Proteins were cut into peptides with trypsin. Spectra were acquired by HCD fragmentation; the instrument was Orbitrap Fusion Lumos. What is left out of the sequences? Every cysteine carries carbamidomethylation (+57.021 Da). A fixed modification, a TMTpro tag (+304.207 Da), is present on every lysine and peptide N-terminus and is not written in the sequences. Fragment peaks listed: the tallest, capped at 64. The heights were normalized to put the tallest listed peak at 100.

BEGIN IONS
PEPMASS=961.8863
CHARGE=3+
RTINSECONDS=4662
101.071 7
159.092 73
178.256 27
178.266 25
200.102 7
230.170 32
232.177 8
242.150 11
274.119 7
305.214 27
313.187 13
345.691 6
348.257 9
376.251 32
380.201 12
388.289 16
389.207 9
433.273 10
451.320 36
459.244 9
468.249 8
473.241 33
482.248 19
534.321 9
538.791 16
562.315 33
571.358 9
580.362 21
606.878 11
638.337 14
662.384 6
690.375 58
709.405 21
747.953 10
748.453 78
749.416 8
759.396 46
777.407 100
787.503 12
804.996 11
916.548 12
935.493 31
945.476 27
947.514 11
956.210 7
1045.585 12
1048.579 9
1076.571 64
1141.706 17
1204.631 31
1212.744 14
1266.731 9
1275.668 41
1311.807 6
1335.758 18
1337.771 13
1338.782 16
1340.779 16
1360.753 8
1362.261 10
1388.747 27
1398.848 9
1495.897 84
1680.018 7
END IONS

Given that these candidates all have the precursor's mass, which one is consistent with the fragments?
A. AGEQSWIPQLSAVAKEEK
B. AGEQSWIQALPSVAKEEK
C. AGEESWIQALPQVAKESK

AGEQSWIQALPSVAKEEK (B).

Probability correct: 0.99
Ions assigned:
  451.320 y1
  580.362 y2
  709.405 y3
  1141.706 y4
  571.358 y4 2+
  1212.744 y5
  606.878 y5 2+
  1311.807 y6
  1398.848 y7
  1495.897 y8
  748.453 y8 2+
  804.996 y9 2+
  1680.018 y10
  376.251 b1
  433.273 b2
  562.315 b3
  690.375 b4
  777.407 b5
  1076.571 b7
  1204.631 b8
  1275.668 b9
  1388.747 b10
  759.396 b5-H2O
  945.476 b6-H2O
  348.257 a1
  534.321 a3
  662.384 a4
  749.416 a5
  1048.579 a7
  1360.753 a10
  956.210 parent-NH3 3+
  200.102 internal QA
  242.150 internal IQ
  274.119 internal SW
  313.187 internal IQA
  787.503 internal PSVAK
  916.548 internal PSVAKE
  101.071 imm Q
  159.092 imm W
  305.214 whole tag